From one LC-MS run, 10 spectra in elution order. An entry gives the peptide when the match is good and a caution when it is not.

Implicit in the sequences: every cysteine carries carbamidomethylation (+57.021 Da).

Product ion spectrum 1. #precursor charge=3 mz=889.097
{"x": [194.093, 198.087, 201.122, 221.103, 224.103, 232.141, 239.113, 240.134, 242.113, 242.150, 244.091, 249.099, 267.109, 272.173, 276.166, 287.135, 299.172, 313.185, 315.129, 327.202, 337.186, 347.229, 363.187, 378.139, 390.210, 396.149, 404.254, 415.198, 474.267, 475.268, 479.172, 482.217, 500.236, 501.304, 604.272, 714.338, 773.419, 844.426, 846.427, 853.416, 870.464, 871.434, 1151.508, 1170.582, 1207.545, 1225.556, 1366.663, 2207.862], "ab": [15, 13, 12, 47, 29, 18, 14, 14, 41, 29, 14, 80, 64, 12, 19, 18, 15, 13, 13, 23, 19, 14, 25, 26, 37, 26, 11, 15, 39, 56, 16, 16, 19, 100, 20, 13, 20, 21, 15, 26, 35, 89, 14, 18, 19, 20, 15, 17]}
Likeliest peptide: EHEYLRPGGEGPAAAGSDGGSPAPGSLK via the M+1 peak - fairly confident
Protein: Cilia-and flagella-associated protein 96 (CHLRE_03g146127v5, A8J2Y0)
Order not fixed by the main ion series: E1-H2, Y4-G11, P12-D18, G19-A23, S26-K28
Fragment ions: {"y3": 347.23, "y4": 404.25, "y5": 501.30, "y10": 870.46, "b2": 267.11, "b3": 396.15, "b11": 1225.56, "y5-H2O++": 242.15, "b2-H2O": 249.10, "b3-H2O": 378.14, "b10-NH3": 1151.51, "b11-H2O": 1207.55, "b11-H2O++": 604.27, "a2": 239.11, "int GSP-H2O": 224.10, "int PAA": 240.13, "int GSP": 242.11, "int GGE": 244.09, "int AAGS": 287.14}

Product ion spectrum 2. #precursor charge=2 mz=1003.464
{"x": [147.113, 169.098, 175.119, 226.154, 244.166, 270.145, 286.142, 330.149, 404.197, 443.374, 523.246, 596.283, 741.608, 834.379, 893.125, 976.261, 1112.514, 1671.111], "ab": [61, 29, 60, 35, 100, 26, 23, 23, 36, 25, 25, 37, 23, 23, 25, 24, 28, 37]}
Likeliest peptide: GSSNLHNFN[+0.9840]LSPMTTCPK - tentative; or GSSNLHN[+0.9840]FNLSPMTTCPK - doubtful; or GSSNLHNFNLSPMTTCPK via the M+1 peak - doubtful
Protein: Dynein regulatory complex subunit 6 (DRC6, A8JHD7)
Fragment ions (first sequence): {"y1": 147.11, "y2": 244.17, "y3": 404.20, "y7": 834.38, "b6": 596.28, "y2-H2O": 226.15, "int PMT": 330.15}

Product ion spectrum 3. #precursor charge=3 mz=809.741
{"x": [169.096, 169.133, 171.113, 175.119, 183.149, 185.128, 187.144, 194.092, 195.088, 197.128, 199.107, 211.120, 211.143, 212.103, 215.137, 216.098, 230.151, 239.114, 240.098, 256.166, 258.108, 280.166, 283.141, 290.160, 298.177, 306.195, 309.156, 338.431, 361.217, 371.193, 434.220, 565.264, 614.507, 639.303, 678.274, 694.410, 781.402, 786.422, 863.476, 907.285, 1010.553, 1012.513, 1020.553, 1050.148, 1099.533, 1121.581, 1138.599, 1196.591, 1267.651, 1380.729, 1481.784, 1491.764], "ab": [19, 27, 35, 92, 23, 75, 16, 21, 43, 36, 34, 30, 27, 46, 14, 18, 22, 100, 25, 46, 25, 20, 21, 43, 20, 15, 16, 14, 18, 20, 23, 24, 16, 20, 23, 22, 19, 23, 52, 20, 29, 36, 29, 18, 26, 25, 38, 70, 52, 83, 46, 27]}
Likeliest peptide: TPVM[+15.9949]AQLETKDPSPESFIYTR via the M+1 peak - fairly confident
Protein: EF-hand domain-containing protein (CHLRE_10g466650v5, A8I1S7)
Order not fixed by the main ion series: T1-P2, M4-D11, P14-E15, S16-T20
Fragment ions: {"y1": 175.12, "y6": 786.42, "y8": 1012.51, "y9": 1099.53, "y10": 1196.59, "b2": 199.11, "b3": 298.18, "b3-H2O": 280.17, "a2": 171.11, "int QLE": 371.19}

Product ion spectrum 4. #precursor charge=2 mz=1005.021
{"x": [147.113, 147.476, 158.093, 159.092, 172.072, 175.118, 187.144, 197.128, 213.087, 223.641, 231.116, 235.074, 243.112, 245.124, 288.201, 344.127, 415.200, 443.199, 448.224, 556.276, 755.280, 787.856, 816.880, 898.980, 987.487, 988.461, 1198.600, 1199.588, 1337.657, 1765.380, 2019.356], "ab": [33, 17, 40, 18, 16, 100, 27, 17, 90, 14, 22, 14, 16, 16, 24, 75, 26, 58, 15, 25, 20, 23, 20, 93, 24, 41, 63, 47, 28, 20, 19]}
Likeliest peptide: PDMVLVRPLGGAGGGGAGGGASR - fairly confident
Protein: Cilia- and flagella-associated protein 43 (CHLRE_16g691440v5, A0A2K3CWA0)
Order not fixed by the main ion series: P1-D2, V6-R7, P8-L9, G10-S22
Fragment ions: {"y1": 175.12, "y14": 988.46, "y16": 1198.60, "y21++": 898.98, "b2": 213.09, "b3": 344.13, "b4": 443.20, "b5": 556.28, "y1-NH3": 158.09, "y2-NH3": 245.12, "y17-NH3": 1337.66, "a4": 415.20, "int GGG": 172.07, "int MV": 231.12}

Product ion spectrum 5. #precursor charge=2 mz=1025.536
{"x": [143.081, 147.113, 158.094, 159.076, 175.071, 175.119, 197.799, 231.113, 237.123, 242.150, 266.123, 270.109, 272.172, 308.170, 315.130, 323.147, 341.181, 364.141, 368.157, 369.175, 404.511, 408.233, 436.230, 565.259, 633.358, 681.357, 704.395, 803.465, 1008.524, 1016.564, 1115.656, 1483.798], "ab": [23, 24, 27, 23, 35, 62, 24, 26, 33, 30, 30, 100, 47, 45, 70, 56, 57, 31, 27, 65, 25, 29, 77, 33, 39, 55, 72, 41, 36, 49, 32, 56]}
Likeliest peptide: SSGTYAPGDVVNVVAGQSTLK - fairly confident
Order not fixed by the main ion series: G3-A6, P7-V10, N12-V13, G16-L20
Fragment ions: {"y1": 147.11, "y6": 633.36, "y7": 704.40, "y8": 803.47, "y10": 1016.56, "y11": 1115.66, "y15": 1483.80, "b2": 175.07, "b4-H2O": 315.13, "int PGD": 270.11, "int PGDV": 369.18}

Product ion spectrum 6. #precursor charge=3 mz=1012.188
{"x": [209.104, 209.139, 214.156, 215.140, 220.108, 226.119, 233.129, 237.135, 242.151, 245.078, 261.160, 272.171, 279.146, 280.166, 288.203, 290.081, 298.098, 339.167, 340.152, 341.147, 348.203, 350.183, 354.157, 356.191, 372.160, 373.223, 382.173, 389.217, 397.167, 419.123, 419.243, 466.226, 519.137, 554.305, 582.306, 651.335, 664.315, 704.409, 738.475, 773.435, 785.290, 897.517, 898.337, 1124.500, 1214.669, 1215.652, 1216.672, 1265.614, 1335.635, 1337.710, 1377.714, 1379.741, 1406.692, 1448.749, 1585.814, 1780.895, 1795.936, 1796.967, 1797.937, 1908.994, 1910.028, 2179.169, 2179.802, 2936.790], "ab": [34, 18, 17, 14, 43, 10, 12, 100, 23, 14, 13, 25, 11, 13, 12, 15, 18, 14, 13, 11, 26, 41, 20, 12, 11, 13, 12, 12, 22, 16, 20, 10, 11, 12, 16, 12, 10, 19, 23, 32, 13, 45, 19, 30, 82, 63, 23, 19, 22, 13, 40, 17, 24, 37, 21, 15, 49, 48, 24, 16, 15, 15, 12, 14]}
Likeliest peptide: VHCEEENLLIPLHAYPVANEALFPTR via the M+2 peak - fairly confident
Order not fixed by the main ion series: V1-H2, E4-N7, P11-L12, P16-E20, A21-F23, P24-R26
Fragment ions: {"y3": 373.22, "y6": 704.41, "y11": 1214.67, "y12": 1377.71, "y13": 1448.75, "y14": 1585.81, "y16": 1795.94, "b2": 237.14, "b3": 397.17, "b7": 898.34, "b9": 1124.50, "y3-NH3": 356.19, "a2": 209.14, "int PLH": 348.20, "int CEE": 419.12, "int PLHA": 419.24, "int PLHAY": 582.31}

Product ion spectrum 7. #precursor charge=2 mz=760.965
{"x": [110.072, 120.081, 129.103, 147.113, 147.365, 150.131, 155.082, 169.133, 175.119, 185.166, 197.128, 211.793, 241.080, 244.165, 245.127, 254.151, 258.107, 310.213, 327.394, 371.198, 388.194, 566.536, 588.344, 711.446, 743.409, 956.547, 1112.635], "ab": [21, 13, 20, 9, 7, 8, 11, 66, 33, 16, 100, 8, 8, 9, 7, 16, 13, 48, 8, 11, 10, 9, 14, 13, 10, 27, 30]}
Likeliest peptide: PVLVGVSGTPLVVQR - fairly confident
Protein: Deleted in lung and esophageal cancer protein 1 Ig-like domain-containing protein (CHLRE_06g296850v5, A0A2K3DQM4)
Order not fixed by the main ion series: P1-V2, G5-V6, S7-T9, P10-Q14
Fragment ions: {"y1": 175.12, "y6": 711.45, "y9": 956.55, "y11": 1112.64, "b2": 197.13, "b3": 310.21, "a2": 169.13}

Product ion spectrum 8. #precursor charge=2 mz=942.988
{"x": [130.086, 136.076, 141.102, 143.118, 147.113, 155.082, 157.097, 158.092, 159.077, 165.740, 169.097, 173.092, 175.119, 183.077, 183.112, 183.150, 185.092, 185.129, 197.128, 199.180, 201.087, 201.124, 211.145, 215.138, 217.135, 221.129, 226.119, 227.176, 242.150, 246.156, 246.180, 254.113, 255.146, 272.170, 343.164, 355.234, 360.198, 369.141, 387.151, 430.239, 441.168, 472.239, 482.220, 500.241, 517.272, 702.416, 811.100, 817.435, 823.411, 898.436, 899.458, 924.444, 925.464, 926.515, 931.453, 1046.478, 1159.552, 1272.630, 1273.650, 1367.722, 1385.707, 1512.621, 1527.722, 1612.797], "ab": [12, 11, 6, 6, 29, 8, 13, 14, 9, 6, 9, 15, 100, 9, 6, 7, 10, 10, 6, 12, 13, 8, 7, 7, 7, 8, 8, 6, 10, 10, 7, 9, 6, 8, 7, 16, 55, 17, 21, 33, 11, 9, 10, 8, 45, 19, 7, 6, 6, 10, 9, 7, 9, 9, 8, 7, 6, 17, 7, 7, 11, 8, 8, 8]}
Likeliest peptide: EAADIIILDDNFSSIVK with a sodium ion in place of a proton (+21.982 Da) (unlocalised) - fairly confident
Fragment ions: {"y1": 147.11, "y2": 246.18, "y8": 931.45, "y9": 1046.48, "y10": 1159.55, "y11": 1272.63, "y12": 1385.71, "b2": 201.09, "b4": 387.15, "b5": 500.24, "y1-NH3": 130.09, "y12-H2O": 1367.72, "b2-H2O": 183.08, "b3-H2O": 254.11, "b4-H2O": 369.14, "b5-H2O": 482.22, "a2": 173.09, "a5": 472.24}

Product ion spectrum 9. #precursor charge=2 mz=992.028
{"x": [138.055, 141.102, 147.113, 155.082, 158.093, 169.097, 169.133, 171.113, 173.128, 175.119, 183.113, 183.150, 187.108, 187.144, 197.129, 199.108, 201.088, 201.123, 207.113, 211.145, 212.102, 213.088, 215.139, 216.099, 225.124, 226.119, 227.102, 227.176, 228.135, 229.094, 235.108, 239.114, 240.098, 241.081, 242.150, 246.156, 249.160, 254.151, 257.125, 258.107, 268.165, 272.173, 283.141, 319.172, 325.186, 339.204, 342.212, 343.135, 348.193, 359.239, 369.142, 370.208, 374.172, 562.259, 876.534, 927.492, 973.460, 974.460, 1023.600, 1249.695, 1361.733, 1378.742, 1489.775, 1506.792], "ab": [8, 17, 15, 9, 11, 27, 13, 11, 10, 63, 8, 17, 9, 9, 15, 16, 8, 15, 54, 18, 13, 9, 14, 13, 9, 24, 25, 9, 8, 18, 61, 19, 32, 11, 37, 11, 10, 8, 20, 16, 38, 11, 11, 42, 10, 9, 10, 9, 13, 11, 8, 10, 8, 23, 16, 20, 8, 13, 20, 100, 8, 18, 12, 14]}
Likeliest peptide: AYLQQEPEFGTLFVLAR via the M+1 peak - confident
Protein: Flagellar associated protein (CHLRE_12g536600v5, A0A2K3D574)
Order not fixed by the main ion series: A1-Y2, P7-E8, G10-V14
Fragment ions: {"y1": 175.12, "y2": 246.16, "y3": 359.24, "y8": 876.53, "y9": 1023.60, "y11": 1249.70, "y12": 1378.74, "y13": 1506.79, "b2": 235.11, "b3": 348.19, "y1-NH3": 158.09, "y3-NH3": 342.21, "y13-NH3": 1489.78, "a2": 207.11, "int LQQ": 370.21, "int PEF": 374.17}

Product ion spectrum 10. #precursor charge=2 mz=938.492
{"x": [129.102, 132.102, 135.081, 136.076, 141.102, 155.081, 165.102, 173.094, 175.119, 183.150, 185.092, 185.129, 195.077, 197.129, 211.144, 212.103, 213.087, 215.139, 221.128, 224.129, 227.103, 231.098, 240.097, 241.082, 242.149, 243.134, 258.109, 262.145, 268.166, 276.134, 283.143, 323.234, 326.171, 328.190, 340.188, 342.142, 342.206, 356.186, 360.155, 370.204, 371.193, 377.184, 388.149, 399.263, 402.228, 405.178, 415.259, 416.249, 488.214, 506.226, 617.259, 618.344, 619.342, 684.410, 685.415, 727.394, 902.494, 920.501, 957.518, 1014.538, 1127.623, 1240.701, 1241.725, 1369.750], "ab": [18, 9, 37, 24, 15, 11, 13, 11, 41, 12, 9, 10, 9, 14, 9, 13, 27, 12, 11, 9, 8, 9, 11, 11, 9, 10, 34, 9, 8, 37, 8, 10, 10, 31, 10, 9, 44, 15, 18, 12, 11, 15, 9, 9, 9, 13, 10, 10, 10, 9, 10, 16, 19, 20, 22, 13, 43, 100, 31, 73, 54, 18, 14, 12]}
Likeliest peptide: ETFQEILGPLEQLMAR via the M+1 peak - confident
Order not fixed by the main ion series: E1-T2, F3-Q4, P9-E11, Q12-A15
Fragment ions: {"y1": 175.12, "y5": 618.34, "y8": 957.52, "y9": 1014.54, "y10": 1127.62, "y11": 1240.70, "y12": 1369.75, "b2": 231.10, "b4": 506.23, "b2-H2O": 213.09, "b3-H2O": 360.16, "b4-H2O": 488.21, "b5-H2O": 617.26, "int LGP": 268.17, "int PLE": 340.19, "int QEI": 371.19, "int TFQ": 377.18, "int FQE": 405.18}

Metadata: The analysed material came from Chlamydomonas reinhardtii. The sample: strain: M32; genotype: wild type; material: isolated cilia. Protease: trypsin. MS2 spectra: HCD, acquired on Q Exactive HF.